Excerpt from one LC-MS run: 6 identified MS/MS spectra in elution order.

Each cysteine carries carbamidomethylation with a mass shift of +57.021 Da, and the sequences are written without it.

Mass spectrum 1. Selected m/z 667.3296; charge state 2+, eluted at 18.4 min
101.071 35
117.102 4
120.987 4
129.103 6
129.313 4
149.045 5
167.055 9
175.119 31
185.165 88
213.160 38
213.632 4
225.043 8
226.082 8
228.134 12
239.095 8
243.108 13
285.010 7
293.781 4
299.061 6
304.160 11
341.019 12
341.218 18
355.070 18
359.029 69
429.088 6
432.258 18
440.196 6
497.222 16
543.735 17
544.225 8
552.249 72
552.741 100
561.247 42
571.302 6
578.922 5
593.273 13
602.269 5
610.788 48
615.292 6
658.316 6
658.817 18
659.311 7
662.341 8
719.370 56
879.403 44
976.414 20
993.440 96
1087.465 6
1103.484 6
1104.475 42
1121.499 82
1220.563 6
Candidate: IVQNCGTEKER 99%
Modifications: only the fixed ones
Monoisotopic mass: 1332.6456 Da
Precursor mass error: -0.7 ppm
Intensity explained: 80%
Observed mass: 1332.645 Da
Stretches of unproven order: T7-E8
Explained peaks: 101.071 -> imm Q, 175.119 -> y1, 185.165 -> a2, 213.160 -> b2, 228.134 -> int. VQ, 243.108 -> int. QN, 304.160 -> y2, 341.218 -> b3, 432.258 -> y3, 440.196 -> y7++, 497.222 -> y8++, 552.249 -> y9-H2O++, 552.741 -> y9-NH3++, 561.247 -> y9++, 602.269 -> y10-NH3++, 610.788 -> y10++, 615.292 -> b5, 658.316 -> prec-H2O++, 658.817 -> prec-NH3++, 662.341 -> y5, 719.370 -> y6, 879.403 -> y7, 976.414 -> y8-NH3, 993.440 -> y8, 1103.484 -> y9-H2O, 1104.475 -> y9-NH3, 1121.499 -> y9, 1220.563 -> y10

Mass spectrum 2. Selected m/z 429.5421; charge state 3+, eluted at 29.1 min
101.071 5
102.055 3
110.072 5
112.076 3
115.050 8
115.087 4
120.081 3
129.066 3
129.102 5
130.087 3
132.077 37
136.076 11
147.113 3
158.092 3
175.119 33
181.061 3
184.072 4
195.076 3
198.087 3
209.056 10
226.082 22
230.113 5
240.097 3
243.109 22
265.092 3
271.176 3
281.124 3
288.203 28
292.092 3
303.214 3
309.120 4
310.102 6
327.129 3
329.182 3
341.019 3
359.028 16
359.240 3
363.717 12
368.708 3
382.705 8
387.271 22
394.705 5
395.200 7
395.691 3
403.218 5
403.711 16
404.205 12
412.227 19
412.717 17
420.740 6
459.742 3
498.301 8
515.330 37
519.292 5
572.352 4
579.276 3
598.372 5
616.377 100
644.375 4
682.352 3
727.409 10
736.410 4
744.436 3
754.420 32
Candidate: (pyro)-QQEHVYSEKR 90%
Modifications: cyclisation to pyroglutamate on the N-terminus
Monoisotopic mass: 1285.6051 Da
Precursor mass error: -0.5 ppm
Intensity explained: 13%
Observed mass: 1285.604 Da
Stretches of unproven order: Q1-Q2, H4-V5, S7-E8
Explained peaks: 101.071 -> imm Q, 102.055 -> imm E, 110.072 -> imm H, 136.076 -> imm Y, 158.092 -> y1-NH3, 175.119 -> y1, 240.097 -> b2, 303.214 -> y2, 382.705 -> y6-NH3++, 459.742 -> y7++, 519.292 -> y4, 682.352 -> y5
Another precursor seems to contribute: NQTQVLR/2 at m/z 429.74, with 243.109 -> b2, 288.203 -> y2, 387.271 -> y3, 515.330 -> y4, 616.377 -> y5, 744.436 -> y6

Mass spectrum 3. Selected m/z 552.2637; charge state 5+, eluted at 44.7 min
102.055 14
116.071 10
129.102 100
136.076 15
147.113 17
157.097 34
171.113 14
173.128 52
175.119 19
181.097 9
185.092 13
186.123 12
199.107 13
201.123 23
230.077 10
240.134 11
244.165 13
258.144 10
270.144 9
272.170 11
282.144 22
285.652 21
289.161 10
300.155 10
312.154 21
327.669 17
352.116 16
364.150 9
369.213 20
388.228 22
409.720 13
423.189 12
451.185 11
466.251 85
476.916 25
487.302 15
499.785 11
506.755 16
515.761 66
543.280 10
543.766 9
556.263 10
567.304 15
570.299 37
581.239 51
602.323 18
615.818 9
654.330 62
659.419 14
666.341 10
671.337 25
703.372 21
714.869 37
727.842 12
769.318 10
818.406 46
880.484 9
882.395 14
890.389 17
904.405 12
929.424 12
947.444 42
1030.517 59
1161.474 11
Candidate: GGDM(ox)SEEKPVDPAPTTVPDGENKKDK 90%
Modifications: oxidation on M4
Monoisotopic mass: 2756.2811 Da
Precursor mass error: +0.4 ppm
Intensity explained: 37%
Observed mass: 2756.282 Da
Stretches of unproven order: G1-D3, M4-D11, P12-A13, T16-V17, P18-D19, G20-D25
Explained peaks: 102.055 -> imm E, 129.102 -> y1-H2O, 147.113 -> y1, 230.077 -> b3, 270.144 -> int. APT, 282.144 -> int. PTT-H2O, 300.155 -> int. PTT, 312.154 -> int. PVD, 409.720 -> y7++, 476.916 -> y13+++, 506.755 -> y9-H2O++, 515.761 -> y9++, 581.239 -> b11++, 615.818 -> y11++, 666.341 -> y12++, 714.869 -> y13++, 904.405 -> b18-NH3++, 1030.517 -> y9, 1161.474 -> b11

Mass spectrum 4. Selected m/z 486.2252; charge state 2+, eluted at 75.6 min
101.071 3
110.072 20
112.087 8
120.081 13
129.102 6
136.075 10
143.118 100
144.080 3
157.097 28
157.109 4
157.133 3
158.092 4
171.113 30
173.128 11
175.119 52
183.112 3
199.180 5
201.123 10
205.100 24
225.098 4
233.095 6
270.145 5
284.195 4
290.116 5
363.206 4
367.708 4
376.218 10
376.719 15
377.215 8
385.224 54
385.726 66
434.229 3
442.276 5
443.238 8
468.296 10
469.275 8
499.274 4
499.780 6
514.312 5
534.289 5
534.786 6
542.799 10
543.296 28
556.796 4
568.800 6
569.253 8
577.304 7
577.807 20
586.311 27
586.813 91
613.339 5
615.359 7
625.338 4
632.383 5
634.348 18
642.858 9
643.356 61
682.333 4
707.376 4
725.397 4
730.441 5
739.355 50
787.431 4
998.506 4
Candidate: TMGLSCFR 98%
Modifications: only the fixed ones
Monoisotopic mass: 970.4365 Da
Precursor mass error: -0.6 ppm
Intensity explained: 18%
Observed mass: 970.436 Da
Stretches of unproven order: T1-M2, S5-F7
Explained peaks: 112.087 -> imm R-NH3, 120.081 -> imm F, 157.109 -> y1-H2O, 158.092 -> y1-NH3, 175.119 -> y1, 205.100 -> a2, 233.095 -> b2, 290.116 -> b3, 569.253 -> y4, 682.333 -> y5, 739.355 -> y6

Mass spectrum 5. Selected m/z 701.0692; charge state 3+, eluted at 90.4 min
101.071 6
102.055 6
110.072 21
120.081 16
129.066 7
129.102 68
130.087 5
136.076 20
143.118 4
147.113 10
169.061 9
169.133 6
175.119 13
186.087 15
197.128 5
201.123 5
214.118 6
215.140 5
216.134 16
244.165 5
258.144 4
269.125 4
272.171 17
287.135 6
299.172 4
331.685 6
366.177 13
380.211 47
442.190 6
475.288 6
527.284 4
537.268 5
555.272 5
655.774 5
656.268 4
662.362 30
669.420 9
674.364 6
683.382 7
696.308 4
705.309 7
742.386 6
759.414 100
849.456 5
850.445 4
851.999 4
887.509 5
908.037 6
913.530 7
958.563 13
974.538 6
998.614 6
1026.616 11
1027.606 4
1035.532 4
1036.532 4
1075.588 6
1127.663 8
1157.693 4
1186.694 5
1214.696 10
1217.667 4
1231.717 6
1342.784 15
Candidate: GQTLLRPFITSKPPVQYR 99%
Modifications: none
Monoisotopic mass: 2100.1844 Da
Precursor mass error: +0.7 ppm
Intensity explained: 59%
Observed mass: 2100.186 Da
Stretches of unproven order: G1-Q2, L4-F8, P14-Y17
Explained peaks: 101.071 -> imm Q, 120.081 -> imm F, 136.076 -> imm Y, 169.061 -> b2-NH3, 169.133 -> int. PV-CO, 175.119 -> y1, 186.087 -> b2, 197.128 -> int. PV, 215.140 -> int. TL, 216.134 -> int. SK, 269.125 -> b3-H2O, 287.135 -> b3, 331.685 -> y5++, 380.211 -> y6++, 662.362 -> y5, 742.386 -> y6-NH3, 759.414 -> y6, 887.509 -> y7, 908.037 -> y15++, 913.530 -> b8, 958.563 -> y16++, 974.538 -> y8, 998.614 -> a9, 1026.616 -> b9, 1075.588 -> y9, 1127.663 -> b10, 1186.694 -> a11, 1214.696 -> b11, 1342.784 -> b12

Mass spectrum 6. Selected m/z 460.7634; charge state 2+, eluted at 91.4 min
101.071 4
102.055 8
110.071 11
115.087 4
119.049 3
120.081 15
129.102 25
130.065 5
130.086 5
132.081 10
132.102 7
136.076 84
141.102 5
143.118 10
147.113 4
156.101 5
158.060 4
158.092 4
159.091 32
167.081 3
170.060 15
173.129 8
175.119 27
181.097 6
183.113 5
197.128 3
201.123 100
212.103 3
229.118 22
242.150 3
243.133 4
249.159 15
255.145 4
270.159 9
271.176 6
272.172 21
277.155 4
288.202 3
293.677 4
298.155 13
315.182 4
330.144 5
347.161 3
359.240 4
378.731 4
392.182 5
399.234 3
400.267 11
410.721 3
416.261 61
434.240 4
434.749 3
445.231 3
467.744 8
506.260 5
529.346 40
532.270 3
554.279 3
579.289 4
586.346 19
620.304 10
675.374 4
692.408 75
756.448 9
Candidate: DIYLGALR 99%
Modifications: none
Monoisotopic mass: 919.5127 Da
Precursor mass error: -0.5 ppm
Intensity explained: 56%
Observed mass: 919.512 Da
Stretches of unproven order: D1-I2
Explained peaks: 136.076 -> imm Y, 158.092 -> y1-NH3, 175.119 -> y1, 201.123 -> a2, 229.118 -> b2, 242.150 -> int. LGA, 249.159 -> int. IY-CO, 271.176 -> y2-NH3, 277.155 -> int. IY, 288.202 -> y2, 359.240 -> y3, 392.182 -> b3, 399.234 -> y4-NH3, 416.261 -> y4, 529.346 -> y5, 692.408 -> y6

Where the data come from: Sample from Mus musculus. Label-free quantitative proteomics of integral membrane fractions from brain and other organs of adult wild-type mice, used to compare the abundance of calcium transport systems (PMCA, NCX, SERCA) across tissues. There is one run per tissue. The sample: genotype: wild type; material: intestine; extract: integral membrane fraction (carbonate-extracted); time: adult. The sample was digested using trypsin.